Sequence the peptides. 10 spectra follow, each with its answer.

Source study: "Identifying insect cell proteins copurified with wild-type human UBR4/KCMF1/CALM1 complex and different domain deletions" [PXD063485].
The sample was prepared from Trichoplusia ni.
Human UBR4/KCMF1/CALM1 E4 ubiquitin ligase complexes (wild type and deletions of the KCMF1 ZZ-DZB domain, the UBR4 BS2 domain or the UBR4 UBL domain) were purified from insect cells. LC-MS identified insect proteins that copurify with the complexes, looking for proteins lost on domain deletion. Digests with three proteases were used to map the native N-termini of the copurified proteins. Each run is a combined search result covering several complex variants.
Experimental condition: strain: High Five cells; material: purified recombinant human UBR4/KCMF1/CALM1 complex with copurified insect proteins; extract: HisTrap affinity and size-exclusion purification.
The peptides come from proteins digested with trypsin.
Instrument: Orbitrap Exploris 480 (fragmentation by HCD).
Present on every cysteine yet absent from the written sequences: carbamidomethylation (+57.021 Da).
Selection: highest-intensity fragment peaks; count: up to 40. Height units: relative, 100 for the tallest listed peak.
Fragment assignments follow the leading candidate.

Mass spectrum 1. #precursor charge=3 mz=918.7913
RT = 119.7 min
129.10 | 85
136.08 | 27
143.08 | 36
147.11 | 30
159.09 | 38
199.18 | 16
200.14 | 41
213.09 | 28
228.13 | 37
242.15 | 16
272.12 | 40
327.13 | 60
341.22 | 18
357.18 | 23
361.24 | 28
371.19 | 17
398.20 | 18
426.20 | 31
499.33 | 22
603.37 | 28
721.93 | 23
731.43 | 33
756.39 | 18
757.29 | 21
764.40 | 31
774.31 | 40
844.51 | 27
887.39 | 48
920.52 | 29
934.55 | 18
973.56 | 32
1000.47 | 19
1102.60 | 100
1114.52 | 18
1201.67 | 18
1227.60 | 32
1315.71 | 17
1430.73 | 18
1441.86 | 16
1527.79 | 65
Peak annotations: y1-H2O (129.10), b2 (143.08), y1 (147.11), IN-CO internal (200.14), PD internal (213.09), IN internal (228.13), LQ internal (242.15), b3 (272.12), PDN internal (327.13), IIN internal (341.22), NEI internal (357.18), y3 (361.24), ELQ internal (371.19), PDNV internal (426.20), y5 (603.37), y6 (731.43), b7-NH3 (757.29), y13++ (764.40), b7 (774.31), y7 (844.51), b8 (887.39), y8 (973.56), b9 (1000.47), y9 (1102.60), b10 (1114.52), y10 (1201.67), b11 (1227.60), y11 (1315.71), y12 (1430.73), y13 (1527.79)
Best candidate: AAEMQNEIINLPDNVEELQELTLK (high, 90%)
Neutral mass: 2753.352 Da

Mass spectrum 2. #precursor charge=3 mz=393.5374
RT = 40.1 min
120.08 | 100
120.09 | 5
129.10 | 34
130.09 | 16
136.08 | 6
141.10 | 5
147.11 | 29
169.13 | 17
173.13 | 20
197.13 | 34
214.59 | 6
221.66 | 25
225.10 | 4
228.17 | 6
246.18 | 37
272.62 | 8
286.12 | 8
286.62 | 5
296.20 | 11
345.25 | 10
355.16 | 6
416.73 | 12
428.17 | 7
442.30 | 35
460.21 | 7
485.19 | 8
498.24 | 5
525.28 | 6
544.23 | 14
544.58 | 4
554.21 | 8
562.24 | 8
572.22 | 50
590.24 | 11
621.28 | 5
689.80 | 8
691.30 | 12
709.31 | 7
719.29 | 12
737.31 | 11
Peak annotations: imm F (120.08), y1-H2O (129.10), y1-NH3 (130.09), y1 (147.11), PV-CO internal (169.13), y3++ (173.13), PV internal (197.13), b3-H2O++ (214.59), y4++ (221.66), y2-H2O (228.17), y2 (246.18), b5-H2O++ (286.62), PVV internal (296.20), y3 (345.25), b3-H2O (428.17), y4 (442.30), b4-H2O (485.19), y9++ (525.28), a5 (562.24), b5-H2O (572.22), b5 (590.24), a6 (709.31), b6-H2O (719.29), b6 (737.31)
Best candidate: ECRGSFPVVK (very high, 99%)
Neutral mass: 1177.590 Da

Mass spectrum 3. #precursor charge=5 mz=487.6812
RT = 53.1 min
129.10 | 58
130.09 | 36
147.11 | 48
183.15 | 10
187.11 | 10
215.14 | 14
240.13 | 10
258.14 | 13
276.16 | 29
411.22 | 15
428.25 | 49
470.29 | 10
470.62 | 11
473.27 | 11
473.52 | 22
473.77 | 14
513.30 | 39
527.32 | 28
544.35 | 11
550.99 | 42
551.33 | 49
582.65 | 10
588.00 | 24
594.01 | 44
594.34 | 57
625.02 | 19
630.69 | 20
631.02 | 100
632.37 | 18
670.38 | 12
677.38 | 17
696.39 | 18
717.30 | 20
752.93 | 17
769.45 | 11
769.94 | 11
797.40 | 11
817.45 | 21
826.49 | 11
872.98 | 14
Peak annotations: y1-H2O (129.10), y1-NH3 (130.09), y1 (147.11), y3++ (187.11), y2-H2O (258.14), y2 (276.16), b4-NH3 (411.22), b4 (428.25), y13+++ (470.29), y13+++ isotope (470.62), y14+++ (513.30), b5 (527.32), y15+++ (550.99), y15+++ isotope (551.33), y16+++ (594.01), y16+++ isotope (594.34), y14++ (769.45), y14++ isotope (769.94)
Best candidate: KVEAVQEIEKPRGLARGLSPEK (high, 90%)
Neutral mass: 2433.370 Da

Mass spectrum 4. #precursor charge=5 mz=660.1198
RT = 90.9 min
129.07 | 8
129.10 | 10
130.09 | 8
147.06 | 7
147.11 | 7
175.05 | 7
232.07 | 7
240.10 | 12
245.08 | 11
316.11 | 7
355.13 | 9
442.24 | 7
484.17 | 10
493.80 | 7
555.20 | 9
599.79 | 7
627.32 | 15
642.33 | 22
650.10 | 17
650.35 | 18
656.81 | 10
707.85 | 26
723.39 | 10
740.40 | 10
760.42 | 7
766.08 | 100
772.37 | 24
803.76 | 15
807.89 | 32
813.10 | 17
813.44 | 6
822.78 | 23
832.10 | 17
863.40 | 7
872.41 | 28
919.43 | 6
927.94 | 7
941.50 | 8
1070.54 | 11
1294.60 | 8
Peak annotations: AG internal (129.07), y1-H2O (129.10), y1-NH3 (130.09), y1 (147.11), b2-H2O (240.10), DE internal (245.08), DEA internal (316.11), b3-H2O (355.13), GRID internal (442.24), b4-H2O (484.17), b5-H2O (555.20), b11++ (599.79), y11++ (642.33), b12++ (656.81), y12++ (707.85), y13++ (772.37), y14++ (807.89), y6 (813.44), y15-H2O++ (863.40), y15++ (872.41), y8 (941.50), y9 (1070.54), b12-H2O (1294.60)
Best candidate: EQDEAIGRIDANIQEAEMNVEAGHREIMK (high, 90%)
Neutral mass: 3295.563 Da

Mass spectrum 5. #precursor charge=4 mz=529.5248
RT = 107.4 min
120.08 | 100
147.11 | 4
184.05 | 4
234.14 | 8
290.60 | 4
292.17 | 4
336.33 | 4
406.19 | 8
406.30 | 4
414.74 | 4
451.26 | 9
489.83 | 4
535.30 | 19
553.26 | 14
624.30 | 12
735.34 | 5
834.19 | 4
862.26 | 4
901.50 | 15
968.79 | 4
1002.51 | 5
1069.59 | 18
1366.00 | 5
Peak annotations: imm F (120.08), y1 (147.11), y2 (234.14), y4 (406.19), b7++ (451.26), b9++ (535.30), y5 (553.26), y6 (624.30), y7-NH3 (735.34), b7 (901.50), b9 (1069.59)
Best candidate: IHVRTFFPAFFQAFGDSK (high, 90%)
Neutral mass: 2114.070 Da

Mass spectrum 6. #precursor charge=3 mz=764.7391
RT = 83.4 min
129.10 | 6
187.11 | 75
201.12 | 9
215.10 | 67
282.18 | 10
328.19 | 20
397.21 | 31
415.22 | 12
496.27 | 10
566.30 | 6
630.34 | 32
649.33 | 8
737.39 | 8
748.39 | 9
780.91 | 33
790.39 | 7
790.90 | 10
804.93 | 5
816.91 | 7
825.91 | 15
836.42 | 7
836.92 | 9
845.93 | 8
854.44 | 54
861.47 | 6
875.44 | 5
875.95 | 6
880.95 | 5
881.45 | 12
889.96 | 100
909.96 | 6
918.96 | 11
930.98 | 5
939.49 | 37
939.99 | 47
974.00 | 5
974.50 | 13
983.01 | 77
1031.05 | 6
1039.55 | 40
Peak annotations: y1-H2O (129.10), a2 (187.11), LS internal (201.12), b2 (215.10), b3 (328.19), b4-H2O (397.21), b4 (415.22), b5-H2O (496.27), y11++ (630.34), y6 (649.33), y13++ (737.39), y7 (748.39), y14++ (780.91), y15-NH3++ (845.93), y15++ (854.44), y8 (861.47), y16-H2O++ (880.95), y16-NH3++ (881.45), y16++ (889.96), y17-NH3++ (930.98), y17++ (939.49), y17++ isotope (939.99), y18-H2O++ (974.00), y18-NH3++ (974.50), y18++ (983.01), y19-NH3++ (1031.05), y19++ (1039.55)
Best candidate: DVLSVAFSVDNRQIVSGSRDK (very high, 99%)
Neutral mass: 2291.195 Da

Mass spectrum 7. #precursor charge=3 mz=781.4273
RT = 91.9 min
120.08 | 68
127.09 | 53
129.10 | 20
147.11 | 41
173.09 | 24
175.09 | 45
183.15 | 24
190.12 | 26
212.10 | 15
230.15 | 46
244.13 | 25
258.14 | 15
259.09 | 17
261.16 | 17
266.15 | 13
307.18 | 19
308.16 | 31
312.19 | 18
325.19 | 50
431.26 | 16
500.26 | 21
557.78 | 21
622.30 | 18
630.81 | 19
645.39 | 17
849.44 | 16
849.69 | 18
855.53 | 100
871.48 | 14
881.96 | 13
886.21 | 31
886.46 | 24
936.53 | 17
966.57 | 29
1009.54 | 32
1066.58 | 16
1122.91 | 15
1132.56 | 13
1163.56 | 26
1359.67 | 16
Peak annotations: imm F (120.08), y1-H2O (129.10), y1 (147.11), b2 (212.10), b3-H2O (307.18), b3-NH3 (308.16), PIT internal (312.19), b3 (325.19), y4 (431.26), b8++ (500.26), b10++ (630.81), y6 (645.39), b14++ (849.44), y8 (855.53), y15++ (871.48), y9-NH3 (966.57), y17++ (1009.54), b11 (1359.67)
Best candidate: NPLFEQRNNFVQPITLNAVK (very high, 99%)
Neutral mass: 2341.260 Da

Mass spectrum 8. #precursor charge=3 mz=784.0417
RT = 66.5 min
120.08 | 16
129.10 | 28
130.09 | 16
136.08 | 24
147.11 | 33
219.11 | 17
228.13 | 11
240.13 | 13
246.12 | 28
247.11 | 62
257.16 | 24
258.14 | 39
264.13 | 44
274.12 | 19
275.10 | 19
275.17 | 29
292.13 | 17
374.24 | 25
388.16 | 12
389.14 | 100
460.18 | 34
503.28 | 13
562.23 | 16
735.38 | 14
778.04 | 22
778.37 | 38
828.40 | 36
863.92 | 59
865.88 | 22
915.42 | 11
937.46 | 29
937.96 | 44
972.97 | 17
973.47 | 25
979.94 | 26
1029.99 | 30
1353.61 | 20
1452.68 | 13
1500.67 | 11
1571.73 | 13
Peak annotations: imm F (120.08), y1-H2O (129.10), y1-NH3 (130.09), imm Y (136.08), y1 (147.11), AF internal (219.11), VQ internal (228.13), y2-H2O (257.16), y2-NH3 (258.14), a2 (264.13), b2-H2O (274.12), b2-NH3 (275.10), y2 (275.17), b2 (292.13), y3 (374.24), b3-H2O (388.16), b3-NH3 (389.14), b4-NH3 (460.18), y4 (503.28), y11++ (735.38), precursor-H2O+++ (778.04), precursor-NH3+++ (778.37), y13++ (828.40), y14++ (863.92), b14-H2O++ (865.88), b15-H2O++ (915.42), y15++ (937.46), y15++ isotope (937.96), y16++ (972.97), y16++ isotope (973.47), b16-H2O++ (979.94), y17++ (1029.99)
Best candidate: QYNAFAADQQRYYEVEVQK (very high, 99%)
Neutral mass: 2349.103 Da

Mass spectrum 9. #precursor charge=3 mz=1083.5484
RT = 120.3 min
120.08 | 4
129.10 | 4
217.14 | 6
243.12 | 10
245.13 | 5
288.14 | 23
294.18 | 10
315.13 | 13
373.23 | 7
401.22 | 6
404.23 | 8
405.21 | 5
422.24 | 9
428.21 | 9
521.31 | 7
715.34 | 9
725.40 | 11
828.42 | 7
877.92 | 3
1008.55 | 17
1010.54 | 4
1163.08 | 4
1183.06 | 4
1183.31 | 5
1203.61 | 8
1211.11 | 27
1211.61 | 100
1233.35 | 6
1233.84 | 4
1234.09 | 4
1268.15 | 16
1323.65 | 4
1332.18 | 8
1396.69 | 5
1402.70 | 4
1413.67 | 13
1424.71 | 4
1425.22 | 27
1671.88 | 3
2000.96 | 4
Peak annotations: imm F (120.08), a2 (129.10), b3 (288.14), y2 (294.18), GEQ internal (315.13), a4 (373.23), b4 (401.22), y7-NH3++ (404.23), y3-NH3 (405.21), y3 (422.24), IGEQ internal (428.21), y4 (521.31), b7 (715.34), y6 (725.40), b8 (828.42), y9 (1008.55), y20++ (1211.11), y24++ (1424.71)
Best candidate: VGMIGEQIPFVEYDRLYTEPSVGFVQFK (high, 90%)
Neutral mass: 3247.623 Da

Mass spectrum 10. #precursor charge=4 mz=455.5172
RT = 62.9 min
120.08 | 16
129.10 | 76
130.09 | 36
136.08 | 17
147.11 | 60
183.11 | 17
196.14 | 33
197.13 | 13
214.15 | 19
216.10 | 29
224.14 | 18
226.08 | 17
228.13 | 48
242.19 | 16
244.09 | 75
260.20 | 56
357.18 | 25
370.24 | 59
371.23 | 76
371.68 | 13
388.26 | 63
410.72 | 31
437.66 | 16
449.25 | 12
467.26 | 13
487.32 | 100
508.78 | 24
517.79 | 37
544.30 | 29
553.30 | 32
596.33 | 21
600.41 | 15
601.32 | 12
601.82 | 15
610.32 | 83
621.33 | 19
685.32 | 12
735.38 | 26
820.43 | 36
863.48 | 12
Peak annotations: y1-H2O (129.10), y1-NH3 (130.09), y1 (147.11), a2 (216.10), b2-H2O (226.08), NI internal (228.13), y2-H2O (242.19), b2 (244.09), y2 (260.20), b3 (357.18), y3-H2O (370.24), y3-NH3 (371.23), y3 (388.26), b7++ (410.72), PTHI internal (449.25), b8++ (467.26), y4 (487.32), b9-H2O++ (508.78), b9++ (517.79), b10-H2O++ (544.30), b10++ (553.30), y5 (600.41), b11-H2O++ (601.32), b11-NH3++ (601.82), b11++ (610.32), PTHITA internal (621.33), b7 (820.43)
Best candidate: NELKPTHITANIVQIK (very high, 99%)
Neutral mass: 1818.040 Da